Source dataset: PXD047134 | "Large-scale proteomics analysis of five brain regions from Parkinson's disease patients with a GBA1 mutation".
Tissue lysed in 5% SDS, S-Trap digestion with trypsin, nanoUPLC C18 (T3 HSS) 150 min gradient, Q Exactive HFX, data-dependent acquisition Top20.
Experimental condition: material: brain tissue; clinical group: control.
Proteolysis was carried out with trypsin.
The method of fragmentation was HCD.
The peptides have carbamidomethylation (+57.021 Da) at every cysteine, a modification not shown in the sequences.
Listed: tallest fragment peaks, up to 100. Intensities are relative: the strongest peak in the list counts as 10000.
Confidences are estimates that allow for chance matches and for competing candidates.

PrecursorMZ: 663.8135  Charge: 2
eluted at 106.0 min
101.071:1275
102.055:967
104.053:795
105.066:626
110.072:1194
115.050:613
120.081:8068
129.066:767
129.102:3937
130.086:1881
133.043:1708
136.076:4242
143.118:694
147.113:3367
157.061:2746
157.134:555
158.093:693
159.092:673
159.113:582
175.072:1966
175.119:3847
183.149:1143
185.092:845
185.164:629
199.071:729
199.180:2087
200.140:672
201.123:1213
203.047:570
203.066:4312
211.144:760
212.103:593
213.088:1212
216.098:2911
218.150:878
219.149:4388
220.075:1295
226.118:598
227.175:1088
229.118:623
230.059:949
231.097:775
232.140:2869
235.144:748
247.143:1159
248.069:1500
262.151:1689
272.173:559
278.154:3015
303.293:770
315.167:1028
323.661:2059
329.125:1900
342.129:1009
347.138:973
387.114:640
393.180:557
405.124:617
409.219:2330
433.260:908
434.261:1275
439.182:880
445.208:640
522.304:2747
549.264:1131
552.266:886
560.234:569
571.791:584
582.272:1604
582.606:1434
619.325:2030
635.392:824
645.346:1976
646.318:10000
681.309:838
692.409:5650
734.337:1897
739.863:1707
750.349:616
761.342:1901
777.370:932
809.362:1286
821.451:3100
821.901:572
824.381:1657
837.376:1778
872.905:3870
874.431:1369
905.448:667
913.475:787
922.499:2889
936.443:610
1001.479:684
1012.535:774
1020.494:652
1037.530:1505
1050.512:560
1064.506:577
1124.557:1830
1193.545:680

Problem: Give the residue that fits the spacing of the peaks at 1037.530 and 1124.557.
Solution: The gap amounts to 87.027; the matching residue is serine (S) at residue mass 87.032.

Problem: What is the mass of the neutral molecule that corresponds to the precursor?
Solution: 1325.612 Da = 2 × (m/z − 1.00728).

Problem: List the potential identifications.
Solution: SDSDTEGLLFSR [high, 99%]

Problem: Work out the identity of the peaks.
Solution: 175.119 = y1; 262.151 = y2; 409.219 = y3; 522.304 = y4; 635.392 = y5; 692.409 = y6; 821.451 = y7; 922.499 = y8; 1037.530 = y9; 1124.557 = y10; 203.066 = b2; 405.124 = b4; 158.093 = y1-NH3; 1020.494 = y9-NH3; 387.114 = b4-H2O; 175.072 = a2; 102.055 = Imm-E; 120.081 = Imm-F
Apparently also in the isolation window: VFPPDEIEQVSNKDDMK (3+), giving 147.113 = y1; 247.143 = b2; 278.154 = y2; 393.180 = y3; 750.349 = y6; 837.376 = y7; 936.443 = y8; 1064.506 = y9; 1193.545 = y10